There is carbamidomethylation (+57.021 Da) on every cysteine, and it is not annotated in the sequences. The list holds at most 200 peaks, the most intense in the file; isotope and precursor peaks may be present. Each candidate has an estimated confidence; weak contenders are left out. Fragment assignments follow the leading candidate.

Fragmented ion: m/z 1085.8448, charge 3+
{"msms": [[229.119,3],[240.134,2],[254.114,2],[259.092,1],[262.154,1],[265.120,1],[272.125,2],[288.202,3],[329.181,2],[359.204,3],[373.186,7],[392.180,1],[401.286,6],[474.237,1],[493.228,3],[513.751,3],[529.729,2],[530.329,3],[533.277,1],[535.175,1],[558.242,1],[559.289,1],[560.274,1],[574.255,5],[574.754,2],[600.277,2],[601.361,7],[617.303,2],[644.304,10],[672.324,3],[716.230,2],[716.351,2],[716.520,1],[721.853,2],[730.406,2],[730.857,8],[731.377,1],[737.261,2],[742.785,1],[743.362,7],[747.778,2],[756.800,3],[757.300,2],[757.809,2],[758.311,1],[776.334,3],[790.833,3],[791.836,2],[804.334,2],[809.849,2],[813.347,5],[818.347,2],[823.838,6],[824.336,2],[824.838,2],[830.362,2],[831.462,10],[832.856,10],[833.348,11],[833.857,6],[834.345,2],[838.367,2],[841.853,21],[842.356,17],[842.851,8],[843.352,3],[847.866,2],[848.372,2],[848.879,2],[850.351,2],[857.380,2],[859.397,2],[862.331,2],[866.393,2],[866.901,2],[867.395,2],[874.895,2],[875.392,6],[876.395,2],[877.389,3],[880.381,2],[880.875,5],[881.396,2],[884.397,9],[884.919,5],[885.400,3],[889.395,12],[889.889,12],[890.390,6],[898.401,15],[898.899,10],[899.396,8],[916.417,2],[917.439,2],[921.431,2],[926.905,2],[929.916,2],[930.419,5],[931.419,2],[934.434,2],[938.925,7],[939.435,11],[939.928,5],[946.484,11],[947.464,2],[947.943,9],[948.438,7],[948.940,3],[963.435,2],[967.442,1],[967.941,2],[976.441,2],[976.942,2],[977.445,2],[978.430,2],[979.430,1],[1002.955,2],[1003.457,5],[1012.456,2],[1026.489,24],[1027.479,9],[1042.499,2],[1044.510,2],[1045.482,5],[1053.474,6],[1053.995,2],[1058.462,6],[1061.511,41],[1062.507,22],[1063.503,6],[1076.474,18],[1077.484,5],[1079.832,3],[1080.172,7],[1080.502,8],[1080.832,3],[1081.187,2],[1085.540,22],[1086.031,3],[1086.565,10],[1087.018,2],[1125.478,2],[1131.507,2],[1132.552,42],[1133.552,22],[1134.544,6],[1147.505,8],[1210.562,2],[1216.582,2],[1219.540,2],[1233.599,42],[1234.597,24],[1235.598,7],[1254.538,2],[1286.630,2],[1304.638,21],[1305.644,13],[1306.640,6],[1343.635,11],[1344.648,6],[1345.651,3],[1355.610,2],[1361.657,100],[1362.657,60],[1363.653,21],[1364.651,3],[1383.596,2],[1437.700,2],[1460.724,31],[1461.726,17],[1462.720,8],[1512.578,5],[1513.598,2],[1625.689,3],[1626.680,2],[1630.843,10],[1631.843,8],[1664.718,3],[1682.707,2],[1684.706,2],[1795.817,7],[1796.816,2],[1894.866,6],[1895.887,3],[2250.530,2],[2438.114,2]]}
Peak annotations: y(2)+ +IR 288.20, y(3)+ +L 401.29, y(4)+ +E 530.33, y(5)+ +A 601.36, y(6)+ +E 730.41, y(7)+ +T 831.46, y(8)+ +D 946.48, y(9)+ +D 1061.51, y(10)+ +A 1132.55, y(11)+ +T 1233.60, y(11)++ 617.30, y(12)+ +A 1304.64, y(13)+ +G 1361.66, y(14)+ +V 1460.72, y(14)++ 730.86, y(16)+ +GL 1630.84, b(5)+ 560.27, b(7)+ +SE 776.33, b(8)+ +T 877.39, b(9)+ +T 978.43, b(10)+ +M[Oxidation] 1125.48, b(11)+ +E 1254.54, b(13)+ +EE 1512.58, b(13)++ 756.80, b(14)+ +L 1625.69, b(14)++ 813.35, b(15)+ +G 1682.71, b(15)++ 841.85, b(16)+ +L 1795.82, b(16)++ 898.40, b(17)+ +V 1894.87, b(17)++ 947.94, b(18)++ +G 976.44, y(11)-NH3+ 1216.58, y(12)-H2O+ 1286.63, y(12)-NH3++ 644.30, y(13)-H2O+ 1343.64, y(13)-H2O++ 672.32, y(14)-H2O++ 721.85, b(2)-H2O+ 240.13, b(5)-NH3++ 272.13, b(8)-H2O+ 859.40, b(14)-H2O++ 804.33, b(15)-H2O+ 1664.72, b(15)-H2O++ 832.86, b(15)-NH3++ 833.35, b(16)-H2O++ 889.40, b(17)-H2O++ 938.93, b(17)-NH3++ 939.44, b(18)-H2O++ 967.44, b(19)-H2O++ 1002.96, b(19)-NH3++ 1003.46, b(20)-H2O++ 1053.47, parent-H2O+++ 1079.83, parent-NH3+++ 1080.17, int. EE 259.09, int. VGAT 329.18, b(13)++ isotope 757.30, b(13)++ 2nd isotope 757.81, b(13)++ 3rd isotope 758.31, b(15)++ isotope 842.36, b(15)++ 2nd isotope 842.85, b(15)++ 3rd isotope 843.35, b(16)-H2O++ isotope 889.89, b(16)-H2O++ 2nd isotope 890.39, b(16)++ isotope 898.90, b(16)++ 2nd isotope 899.40, b(17)-NH3++ isotope 939.93, b(17)++ isotope 948.44, b(17)++ 2nd isotope 948.94, b(18)-H2O++ isotope 967.94, b(18)++ isotope 976.94, b(18)++ 2nd isotope 977.45, b(9)+ isotope 979.43, y(9)+ isotope 1062.51, y(9)+ 2nd isotope 1063.50, parent-NH3+++ isotope 1080.50, parent-NH3+++ 2nd isotope 1080.83, y(10)+ isotope 1133.55, y(11)+ isotope 1234.60, y(11)+ 2nd isotope 1235.60, y(12)+ isotope 1305.64, y(12)+ 2nd isotope 1306.64, y(13)-H2O+ isotope 1344.65, y(13)-H2O+ 2nd isotope 1345.65, y(13)+ isotope 1362.66, y(13)+ 2nd isotope 1363.65, y(13)+ 3rd isotope 1364.65, y(14)+ isotope 1461.73, y(14)+ 2nd isotope 1462.72, b(14)+ isotope 1626.68, y(16)+ isotope 1631.84, b(16)+ isotope 1796.82
Possible identities:
  EKNTSSETTM[Oxidation]EEELGLVGATADDTEAELIR (very high, 99%)
Modified residues: oxidation on M10
Monoisotopic mass: 3254.4984 Da
Precursor error: +4.4 ppm
Intensity explained: 74%
Cleavages seen: 22 of 29
Protein: Condensin complex subunit 1 (NCAPD2, Q15021)
Protein's organism: Homo sapiens
Neutral mass: 3254.513 Da
Order not shown by the fragments: E1-S5, S6-E7, I29-R30

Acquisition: The specimen is from Homo sapiens. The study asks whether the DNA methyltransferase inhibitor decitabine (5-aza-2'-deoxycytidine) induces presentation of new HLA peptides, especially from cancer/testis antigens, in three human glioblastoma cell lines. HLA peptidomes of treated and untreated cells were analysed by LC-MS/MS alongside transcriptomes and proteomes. These are HCD spectra.